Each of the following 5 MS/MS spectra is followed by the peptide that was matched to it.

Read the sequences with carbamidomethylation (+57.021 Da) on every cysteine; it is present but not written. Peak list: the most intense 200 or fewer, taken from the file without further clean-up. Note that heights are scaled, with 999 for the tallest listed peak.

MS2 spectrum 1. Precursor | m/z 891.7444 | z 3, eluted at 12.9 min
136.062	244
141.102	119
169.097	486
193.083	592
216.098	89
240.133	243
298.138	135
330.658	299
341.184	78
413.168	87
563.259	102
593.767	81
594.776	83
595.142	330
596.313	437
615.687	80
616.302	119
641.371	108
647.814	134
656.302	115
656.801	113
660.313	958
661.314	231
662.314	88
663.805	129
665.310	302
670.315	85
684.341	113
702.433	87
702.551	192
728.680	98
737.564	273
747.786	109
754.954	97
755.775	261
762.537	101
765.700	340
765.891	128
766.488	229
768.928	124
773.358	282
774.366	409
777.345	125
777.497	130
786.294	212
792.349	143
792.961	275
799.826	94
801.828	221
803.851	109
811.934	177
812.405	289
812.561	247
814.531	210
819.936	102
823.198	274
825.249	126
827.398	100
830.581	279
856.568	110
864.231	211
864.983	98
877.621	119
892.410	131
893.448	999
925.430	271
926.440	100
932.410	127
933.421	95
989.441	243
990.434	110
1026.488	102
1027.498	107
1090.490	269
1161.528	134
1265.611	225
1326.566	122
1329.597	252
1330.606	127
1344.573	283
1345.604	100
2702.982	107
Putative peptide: RKSEDGTPAEDGTPAATGGSQPPSM(+15.99)GR 90%
Calculated mass: 2672.2096 Da
Precursor error: +0.6 ppm
From protein: Myb-binding protein 1A (MYBBP1A, Q9BQG0)
Ions assigned: y5 563.259, y6 660.313, y6^2 330.658, y9 932.410, y10 989.441, y11 1090.490, y12 1161.528, y14^2 665.310, b5 616.302, b7 774.366, b11^2 593.767, y6-64 596.313, y11-64 1026.488, y14-64 1265.611, b6-17 656.302, b9-17 925.430, b13-18^2 663.805, int(TGG) 216.098, int(PAA) 240.133, int(PAE) 298.138, y6 iso1 661.314, y6 iso2 662.314, b9-17 iso1 926.440, y9 iso1 933.421, y11-64 iso1 1027.498

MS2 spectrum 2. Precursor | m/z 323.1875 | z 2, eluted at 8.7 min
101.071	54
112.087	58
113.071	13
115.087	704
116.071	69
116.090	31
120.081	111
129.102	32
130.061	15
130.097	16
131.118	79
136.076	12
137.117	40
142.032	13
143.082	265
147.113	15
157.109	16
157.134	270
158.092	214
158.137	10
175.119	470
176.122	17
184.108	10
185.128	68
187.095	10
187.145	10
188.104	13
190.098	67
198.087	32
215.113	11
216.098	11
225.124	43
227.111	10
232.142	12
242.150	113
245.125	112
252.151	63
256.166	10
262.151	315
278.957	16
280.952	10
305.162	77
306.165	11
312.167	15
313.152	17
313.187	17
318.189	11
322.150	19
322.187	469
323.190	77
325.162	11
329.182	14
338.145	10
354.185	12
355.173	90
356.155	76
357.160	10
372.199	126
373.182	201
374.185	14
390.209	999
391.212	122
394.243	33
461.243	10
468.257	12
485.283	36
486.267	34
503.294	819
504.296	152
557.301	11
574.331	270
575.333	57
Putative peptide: AALAGSR 90%
Calculated mass: 644.3606 Da
Precursor error: -0.2 ppm
From protein: NEDD4-binding protein 3 (N4BP3, O15049)
Ions assigned: y1 175.119, y2 262.151, y4 390.209, y5 503.294, y5^2 252.151, y6 574.331, b2 143.082, b3 256.166, y1-18 157.109, y1-17 158.092, y2-17 245.125, y4-18 372.199, y4-17 373.182, y4-17^2 187.095, y5-18 485.283, y5-17 486.267, y6-17 557.301, a2 115.087, precursor^2 323.190, int(AL-28) 157.134, int(AL) 185.128, int(AGS-18) 198.087, int(AGS) 216.098, int(LAG) 242.150, int(ALAG) 313.187, int(LAGS) 329.182, immonium R-17 112.087, a2 iso1 116.090, int(AL-28) iso1 158.137, y1 iso1 176.122, y4-17 iso1 374.185, y4 iso1 391.212, y5 iso1 504.296, y6 iso1 575.333

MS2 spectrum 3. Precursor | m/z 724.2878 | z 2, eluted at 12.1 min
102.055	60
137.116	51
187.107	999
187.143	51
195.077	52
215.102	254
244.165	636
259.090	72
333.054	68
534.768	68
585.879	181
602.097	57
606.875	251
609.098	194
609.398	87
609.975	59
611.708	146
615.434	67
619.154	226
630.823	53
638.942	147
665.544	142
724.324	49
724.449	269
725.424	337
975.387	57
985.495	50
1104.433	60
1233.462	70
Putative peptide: DVEEDNEEEDPK 90%
Calculated mass: 1446.5634 Da
Precursor error: -1.6 ppm
From protein: Lethal(3)malignant brain tumor-like protein 3 (L3MBTL3, Q96JM7)
Ions assigned: y2 244.165, y8 975.387, y9 1104.433, y10 1233.462, b2 215.102, a2 187.107, int(EE) 259.090, immonium E 102.055

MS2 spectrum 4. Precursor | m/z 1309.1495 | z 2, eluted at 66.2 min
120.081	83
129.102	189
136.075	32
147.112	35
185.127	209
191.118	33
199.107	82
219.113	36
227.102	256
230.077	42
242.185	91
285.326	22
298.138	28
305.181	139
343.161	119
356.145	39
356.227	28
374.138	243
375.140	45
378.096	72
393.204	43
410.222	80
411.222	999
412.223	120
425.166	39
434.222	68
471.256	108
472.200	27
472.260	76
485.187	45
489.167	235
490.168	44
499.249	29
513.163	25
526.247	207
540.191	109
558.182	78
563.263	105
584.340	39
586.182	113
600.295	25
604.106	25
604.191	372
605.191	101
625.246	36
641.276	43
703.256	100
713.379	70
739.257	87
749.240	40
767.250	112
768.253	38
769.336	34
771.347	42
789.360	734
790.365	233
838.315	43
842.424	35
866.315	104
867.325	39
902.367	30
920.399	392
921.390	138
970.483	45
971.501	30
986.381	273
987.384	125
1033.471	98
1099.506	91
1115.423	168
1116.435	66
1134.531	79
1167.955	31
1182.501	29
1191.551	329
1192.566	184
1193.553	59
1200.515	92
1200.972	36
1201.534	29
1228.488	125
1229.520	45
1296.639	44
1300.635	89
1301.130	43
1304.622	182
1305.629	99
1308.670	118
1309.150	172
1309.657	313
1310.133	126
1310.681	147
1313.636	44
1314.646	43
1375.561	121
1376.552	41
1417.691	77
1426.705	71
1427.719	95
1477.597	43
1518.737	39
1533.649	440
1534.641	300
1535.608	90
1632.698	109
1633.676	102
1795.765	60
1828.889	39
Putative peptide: LKNDIEEQETLLGTIMPEEESAK 99%
Calculated mass: 2616.2840 Da
Precursor error: +0.2 ppm
From protein: DNA repair protein RAD50 (RAD50, Q92878)
Ions assigned: y1 147.112, y3 305.181, y4 434.222, y5 563.263, y7 789.360, y8 920.399, y9 1033.471, y10 1134.531, y11 1191.551, y12 1304.622, b2 242.185, b3 356.227, b4 471.256, b5 584.340, b6 713.379, b7 842.424, b8 970.483, b11 1313.636, y1-18 129.102, y7-18 771.347, b11-17 1296.639, precursor-17^2 1300.635, precursor^2 1309.150, int(NDI) 343.161, int(PEE) 356.145, int(NDIE) 472.200, int(PEEE) 485.187, y7 iso1 790.365, precursor-17^2 iso1 1301.130, y12 iso1 1305.629, precursor^2 iso1 1309.657, b11 iso1 1314.646

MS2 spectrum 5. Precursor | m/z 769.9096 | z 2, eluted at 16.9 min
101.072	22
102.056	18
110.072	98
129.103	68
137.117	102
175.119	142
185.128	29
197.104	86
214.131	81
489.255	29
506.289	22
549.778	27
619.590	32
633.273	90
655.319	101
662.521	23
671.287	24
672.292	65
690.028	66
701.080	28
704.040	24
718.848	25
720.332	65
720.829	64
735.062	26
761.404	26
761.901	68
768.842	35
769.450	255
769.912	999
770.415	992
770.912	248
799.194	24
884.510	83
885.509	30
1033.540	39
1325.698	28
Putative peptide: GRPSQEPPLAPPHR 90%
Calculated mass: 1537.8114 Da
Precursor error: -4.4 ppm
From protein: Lysine-specific demethylase 9 (RSBN1, Q5VWQ0)
Ions assigned: y1 175.119, y4 506.289, y8 884.510, y12 1325.698, b2 214.131, b6 655.319, b10 1033.540, y4-17 489.255, b2-17 197.104, precursor-17^2 761.404, precursor^2 769.912, int(LA) 185.128, immonium Q 101.072, immonium E 102.056, immonium H 110.072, precursor^2 iso1 770.415, precursor^2 iso2 770.912, y8 iso1 885.509

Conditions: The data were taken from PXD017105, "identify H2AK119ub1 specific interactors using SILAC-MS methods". The biological material was derived from Homo sapiens. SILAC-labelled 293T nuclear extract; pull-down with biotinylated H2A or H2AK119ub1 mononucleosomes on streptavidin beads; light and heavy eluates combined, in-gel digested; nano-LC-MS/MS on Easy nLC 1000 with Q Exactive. Sample details: strain: HEK293T; material: nuclear extract pull-down; extract: mononucleosome pull-down, in-gel digest; bait: H2AK119ub1 mononucleosome and unmodified H2A mononucleosome mixed. Protease for the digest: trypsin. Run on Q Exactive, fragmented with HCD.